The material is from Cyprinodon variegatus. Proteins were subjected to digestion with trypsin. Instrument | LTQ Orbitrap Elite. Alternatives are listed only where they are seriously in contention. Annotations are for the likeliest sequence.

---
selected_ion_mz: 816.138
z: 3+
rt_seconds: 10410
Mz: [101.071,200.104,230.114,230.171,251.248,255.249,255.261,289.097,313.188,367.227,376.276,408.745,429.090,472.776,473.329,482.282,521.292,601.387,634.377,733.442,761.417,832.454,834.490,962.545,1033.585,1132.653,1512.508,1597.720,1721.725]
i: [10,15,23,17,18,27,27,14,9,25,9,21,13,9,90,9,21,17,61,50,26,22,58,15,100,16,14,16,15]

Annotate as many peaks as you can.
y1	376.276
y2	473.329
y4	601.387
y5	761.417
y6	832.454
b3	521.292
b4	634.377
b5	733.442
b6	834.490
b7	962.545
b8	1033.585
b9	1132.653
internal QA	200.104
internal TQ	230.114
internal AC[Carbamidomethyl]G	289.097
internal QAL	313.188
imm(Q)	101.071
cleaved tag	230.171

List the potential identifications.
- [TMT6plex]-GSFLVTQAVAQALVAC[Carbamidomethyl]GAPK[TMT6plex]	99%

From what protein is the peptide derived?
(3R)-3-hydroxyacyl-CoA dehydrogenase (A0A3Q2DX94), residues 139 to 158; the same sequence is also encoded elsewhere (other genes: 1).